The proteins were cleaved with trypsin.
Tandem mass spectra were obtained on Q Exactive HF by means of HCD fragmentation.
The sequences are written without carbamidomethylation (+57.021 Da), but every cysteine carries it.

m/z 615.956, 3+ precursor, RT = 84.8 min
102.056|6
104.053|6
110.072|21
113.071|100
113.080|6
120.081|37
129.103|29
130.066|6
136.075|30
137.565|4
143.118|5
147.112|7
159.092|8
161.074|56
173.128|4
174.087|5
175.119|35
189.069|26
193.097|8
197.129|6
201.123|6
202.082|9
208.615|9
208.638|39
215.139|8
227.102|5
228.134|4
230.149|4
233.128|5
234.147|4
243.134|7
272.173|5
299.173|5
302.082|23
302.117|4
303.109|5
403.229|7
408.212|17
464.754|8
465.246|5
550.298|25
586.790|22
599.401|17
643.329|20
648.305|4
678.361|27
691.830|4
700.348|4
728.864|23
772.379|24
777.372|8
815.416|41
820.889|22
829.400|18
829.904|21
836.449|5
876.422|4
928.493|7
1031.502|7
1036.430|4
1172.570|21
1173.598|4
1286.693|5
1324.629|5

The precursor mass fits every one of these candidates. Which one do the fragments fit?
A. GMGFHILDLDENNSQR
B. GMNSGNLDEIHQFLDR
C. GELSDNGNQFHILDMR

Selected: B, GMNSGNLDEIHQFLDR. Matches (b and y ions) = 3 for A, 17 for B and 2 for C.

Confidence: 0.99
Peak identities:
y1 175.119
y3 403.229
y4 550.298
y5 678.361
y6 815.416
y6^2+ 408.212
y7 928.493
y7^2+ 464.754
y9 1172.570
y9^2+ 586.790
y10^2+ 643.329
y11^2+ 700.348
y12^2+ 728.864
y13^2+ 772.379
y14^2+ 829.400
b2 189.069
b3 303.109
y11-NH3^2+ 691.830
y14-NH3^2+ 820.889
a2 161.074
internal NS-CO 174.087
internal NS 202.082
internal EI-CO 215.139
internal NL 228.134
internal EI 243.134
imm E 102.056
imm M 104.053
imm H 110.072
imm F 120.081
y14^2+ M+1 829.904